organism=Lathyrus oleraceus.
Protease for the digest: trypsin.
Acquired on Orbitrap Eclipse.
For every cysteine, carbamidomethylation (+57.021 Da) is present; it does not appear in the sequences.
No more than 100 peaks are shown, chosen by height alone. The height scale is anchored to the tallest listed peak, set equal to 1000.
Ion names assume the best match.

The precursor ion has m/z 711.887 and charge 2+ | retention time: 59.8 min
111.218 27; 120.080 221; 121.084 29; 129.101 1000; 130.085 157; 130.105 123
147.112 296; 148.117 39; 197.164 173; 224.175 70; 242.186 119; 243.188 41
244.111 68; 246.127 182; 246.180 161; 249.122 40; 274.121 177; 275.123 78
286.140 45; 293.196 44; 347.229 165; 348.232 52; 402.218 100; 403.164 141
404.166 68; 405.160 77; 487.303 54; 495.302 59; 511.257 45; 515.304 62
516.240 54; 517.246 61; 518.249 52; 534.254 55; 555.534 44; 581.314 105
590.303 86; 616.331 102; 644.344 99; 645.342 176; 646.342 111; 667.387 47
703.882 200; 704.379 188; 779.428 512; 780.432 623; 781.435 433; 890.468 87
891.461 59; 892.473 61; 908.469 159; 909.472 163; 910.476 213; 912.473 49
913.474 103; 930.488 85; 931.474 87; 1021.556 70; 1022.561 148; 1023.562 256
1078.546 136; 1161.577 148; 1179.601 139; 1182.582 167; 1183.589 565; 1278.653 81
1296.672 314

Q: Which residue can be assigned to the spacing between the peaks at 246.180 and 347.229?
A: Gap of 101.049 observed, consistent with residue mass 101.048 for threonine (T).

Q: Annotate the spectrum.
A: y1 at 147.112; y2 at 246.180; y3 at 347.229; y7 at 779.428; y8 at 908.469; y9 at 1021.556; b2 at 242.186; b3 at 402.218; b4 at 515.304; b5 at 644.344; y1-H2O at 129.101; y1-NH3 at 130.085; y8-H2O at 890.468; b2-H2O at 224.175; a4 at 487.303; int(PTS) at 286.140; int(CLE) at 403.164; int(PTSFT) at 534.254; immonium F at 120.080; immonium F 13C at 121.084; y1-H2O 13C at 130.105; y1 13C at 148.117; b2 13C at 243.188; y3 13C at 348.232; int(CLE) 13C at 404.166; y8 13C at 909.472

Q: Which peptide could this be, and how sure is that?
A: KLCLEPTSFTVK, 99%

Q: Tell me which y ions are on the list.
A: y1, y2, y3, y7, y8 and y9.